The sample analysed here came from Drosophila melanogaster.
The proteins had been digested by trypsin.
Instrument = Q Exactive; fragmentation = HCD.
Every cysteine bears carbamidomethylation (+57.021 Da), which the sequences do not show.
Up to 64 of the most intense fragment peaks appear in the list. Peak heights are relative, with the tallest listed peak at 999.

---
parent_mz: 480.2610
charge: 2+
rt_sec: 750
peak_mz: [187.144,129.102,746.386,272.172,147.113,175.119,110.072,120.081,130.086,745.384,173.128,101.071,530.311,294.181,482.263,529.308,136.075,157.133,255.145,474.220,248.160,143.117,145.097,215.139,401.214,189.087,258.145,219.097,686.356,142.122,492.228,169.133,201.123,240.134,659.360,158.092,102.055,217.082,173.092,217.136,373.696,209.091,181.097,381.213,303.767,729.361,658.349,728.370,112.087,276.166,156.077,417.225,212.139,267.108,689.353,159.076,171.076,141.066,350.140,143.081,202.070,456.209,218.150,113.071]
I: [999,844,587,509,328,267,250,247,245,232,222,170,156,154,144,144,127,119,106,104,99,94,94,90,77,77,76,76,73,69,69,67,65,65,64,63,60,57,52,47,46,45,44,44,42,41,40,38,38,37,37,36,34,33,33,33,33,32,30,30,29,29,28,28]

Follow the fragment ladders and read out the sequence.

The precursor is at m/z 480.2610, its charge is 2+, and its neutral mass is 958.507 Da.

Start at 19.018 (water plus a proton) and follow the y series from the C-terminus:
y1 175.119: +156.101 = R
y2 272.172: +97.053 = P
y3 401.214: +129.042 = E
y4 529.308: +128.094 = K
y5 658.349: +129.041 = E
y6 745.384: +87.035 = S
Remainder from the last y ion to MH+: 214.13 = a mass that would fit L/I + T

Sequence with mass gaps: <214.13>SEKEPR.

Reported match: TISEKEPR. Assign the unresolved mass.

TI accounts for the 214.13 gap (calc. 214.132).
Whole peptide: calculated 958.508 Da, measured 958.507.

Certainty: 0.99
Ions assigned: y1 at 175.119 | y2 at 272.172 | y3 at 401.214 | y4 at 529.308 | y5 at 658.349 | y6 at 745.384 | b2 at 215.139 | y1-NH3 at 158.092 | y2-NH3 at 255.145 | a2 at 187.144 | int(SEKE) at 474.220 | imm. E at 102.055 | imm. R-NH3 at 112.087